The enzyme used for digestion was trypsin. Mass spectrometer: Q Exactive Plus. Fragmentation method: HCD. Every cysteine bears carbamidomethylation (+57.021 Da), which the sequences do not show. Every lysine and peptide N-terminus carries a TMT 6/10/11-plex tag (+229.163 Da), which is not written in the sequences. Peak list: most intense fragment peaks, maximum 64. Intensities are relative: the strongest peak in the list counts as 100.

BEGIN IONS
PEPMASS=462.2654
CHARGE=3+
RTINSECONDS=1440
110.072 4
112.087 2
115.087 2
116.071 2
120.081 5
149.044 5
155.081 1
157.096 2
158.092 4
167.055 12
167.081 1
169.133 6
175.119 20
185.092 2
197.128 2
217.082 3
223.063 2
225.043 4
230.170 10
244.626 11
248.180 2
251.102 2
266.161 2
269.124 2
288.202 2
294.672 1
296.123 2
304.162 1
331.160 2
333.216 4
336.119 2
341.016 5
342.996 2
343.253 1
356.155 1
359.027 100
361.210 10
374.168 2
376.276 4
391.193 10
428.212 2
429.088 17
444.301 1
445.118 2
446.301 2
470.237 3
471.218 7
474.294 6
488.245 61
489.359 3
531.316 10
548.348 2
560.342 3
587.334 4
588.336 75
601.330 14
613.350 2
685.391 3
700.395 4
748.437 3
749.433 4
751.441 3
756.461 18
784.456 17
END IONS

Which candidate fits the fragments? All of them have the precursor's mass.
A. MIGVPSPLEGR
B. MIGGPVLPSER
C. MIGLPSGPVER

B, i.e. MIGGPVLPSER.

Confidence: very high, 99%
Explained peaks: 112.087 = R-NH3 immonium, 155.081 = internal GP, 157.096 = internal PS-CO, 158.092 = y1-NH3, 167.081 = internal PS-H2O, 169.133 = internal PV-CO, 175.119 = y1, 185.092 = internal PS, 197.128 = internal PV, 217.082 = internal SE, 230.170 = tag ion, 244.626 = y4++, 304.162 = y2, 333.216 = a1, 361.210 = b1, 374.168 = y3-NH3, 391.193 = y3, 446.301 = a2, 470.237 = y4-H2O, 471.218 = y4-NH3, 474.294 = b2, 488.245 = y4, 531.316 = b3, 560.342 = a4, 588.336 = b4, 601.330 = y5, 685.391 = b5, 700.395 = y6, 756.461 = a6, 784.456 = b6